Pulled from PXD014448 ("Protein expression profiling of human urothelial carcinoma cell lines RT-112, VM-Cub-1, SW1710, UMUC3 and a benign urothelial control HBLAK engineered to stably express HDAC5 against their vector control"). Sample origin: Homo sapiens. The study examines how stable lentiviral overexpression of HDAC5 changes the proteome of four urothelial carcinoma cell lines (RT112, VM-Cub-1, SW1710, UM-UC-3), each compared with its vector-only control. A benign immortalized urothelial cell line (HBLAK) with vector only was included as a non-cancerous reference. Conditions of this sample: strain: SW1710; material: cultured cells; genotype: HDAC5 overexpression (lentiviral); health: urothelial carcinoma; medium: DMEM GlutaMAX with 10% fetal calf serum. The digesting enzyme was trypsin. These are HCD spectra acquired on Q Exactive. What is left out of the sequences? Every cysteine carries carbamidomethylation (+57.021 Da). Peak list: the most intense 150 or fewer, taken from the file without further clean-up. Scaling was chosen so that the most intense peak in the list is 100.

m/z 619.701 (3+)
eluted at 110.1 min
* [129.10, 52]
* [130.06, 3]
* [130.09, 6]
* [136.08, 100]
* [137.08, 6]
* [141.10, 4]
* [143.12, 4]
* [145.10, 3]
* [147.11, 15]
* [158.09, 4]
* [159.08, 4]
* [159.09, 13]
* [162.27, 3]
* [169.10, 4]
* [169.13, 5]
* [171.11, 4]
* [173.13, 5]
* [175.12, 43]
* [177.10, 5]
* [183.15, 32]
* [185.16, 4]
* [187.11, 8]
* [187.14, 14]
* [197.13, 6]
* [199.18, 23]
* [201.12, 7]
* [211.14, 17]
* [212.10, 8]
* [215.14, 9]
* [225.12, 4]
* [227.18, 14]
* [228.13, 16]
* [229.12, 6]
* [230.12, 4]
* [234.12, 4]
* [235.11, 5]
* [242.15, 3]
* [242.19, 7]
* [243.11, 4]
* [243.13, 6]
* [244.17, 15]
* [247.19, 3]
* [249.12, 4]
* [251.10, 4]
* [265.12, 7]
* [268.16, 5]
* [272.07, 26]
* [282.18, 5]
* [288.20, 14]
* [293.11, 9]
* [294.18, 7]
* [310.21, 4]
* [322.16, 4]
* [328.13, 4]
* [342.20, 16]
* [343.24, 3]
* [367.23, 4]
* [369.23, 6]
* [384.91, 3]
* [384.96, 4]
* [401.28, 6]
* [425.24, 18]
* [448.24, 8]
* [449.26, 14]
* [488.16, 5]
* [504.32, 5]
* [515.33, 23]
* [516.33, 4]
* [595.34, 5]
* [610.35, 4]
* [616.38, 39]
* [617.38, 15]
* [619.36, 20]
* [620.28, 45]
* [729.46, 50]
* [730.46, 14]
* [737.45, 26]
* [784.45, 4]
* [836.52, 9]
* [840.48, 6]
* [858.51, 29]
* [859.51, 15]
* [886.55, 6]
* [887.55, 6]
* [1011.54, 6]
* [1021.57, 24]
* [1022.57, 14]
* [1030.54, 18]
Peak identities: 175.12 (y1+ +R), 288.20 (y2+ +L), 401.28 (y3+ +L), 515.33 (y4+ +N), 616.38 (y5+ +T), 729.46 (y6+ +L), 858.51 (y7+ +E), 1021.57 (y8+ +Y), 242.19 (b2+ +LK), 737.45 (b7+), 369.23 (b7++), 836.52 (b8+ +V), 158.09 (y1-NH3+), 840.48 (y7-H2O+), 197.13 (b4-NH3++), 141.10 (int. AP-CO), 169.10 (int. AP), 183.15 (int. PL-CO), 187.14 (int. LT-CO), 199.18 (int. LL-CO), 211.14 (int. PL), 215.14 (int. LT), 225.12 (int. EL-H2O), 227.18 (int. LL), 228.13 (int. NL), 243.13 (int. EL), 265.12 (int. YE-CO), 282.18 (int. APL), 293.11 (int. YE), 310.21 (int. PLV), 425.24 (int. PLVD), 136.08 (immonium Y), 137.08 (immonium Y isotope), 516.33 (y4+ isotope), 617.38 (y5+ isotope), 730.46 (y6+ isotope), 859.51 (y7+ isotope), 1022.57 (y8+ isotope)
Possible identities:
- LKAPLVDVYELTNLLR, secure
Modified residues: none | Explained intensity: 60% | Cleavages seen: 10 of 15 | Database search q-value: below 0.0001 | From protein: Mucosa-associated lymphoid tissue lymphoma translocation protein 1 (MALT1, Q9UDY8) | Species: Homo sapiens